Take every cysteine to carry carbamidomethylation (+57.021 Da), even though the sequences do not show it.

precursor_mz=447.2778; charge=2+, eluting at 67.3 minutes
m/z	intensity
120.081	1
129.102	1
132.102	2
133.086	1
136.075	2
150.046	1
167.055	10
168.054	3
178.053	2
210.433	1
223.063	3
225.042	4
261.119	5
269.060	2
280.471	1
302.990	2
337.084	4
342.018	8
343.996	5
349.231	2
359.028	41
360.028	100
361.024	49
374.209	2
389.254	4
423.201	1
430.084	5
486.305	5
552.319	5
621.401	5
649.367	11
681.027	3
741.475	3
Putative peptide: KFIPYLL
ID confidence: strong
Could also be: none
Mods: none; Molecular formula: C47H72N8O9; Intensity explained: 8%; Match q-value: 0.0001; Taxon: Chlamydomonas reinhardtii; Observed mass: 892.541 Da; Residues the ladder does not order: K1-I3
Annotated peaks: [(649.37, "b5"), (486.31, "b4"), (389.25, "b3"), (132.10, "y1"), (136.08, "Y immonium"), (120.08, "F immonium")]

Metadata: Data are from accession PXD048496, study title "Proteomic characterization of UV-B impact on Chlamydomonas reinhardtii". Source species: Chlamydomonas reinhardtii. Recorded for this sample: material: cells, membrane-enriched pellet; treatment: control (UV-B blocked); time: 16 h; medium: High Salt Medium. Digestion of the proteins employed trypsin. The mass spectrometer used for acquisition was Q Exactive HF.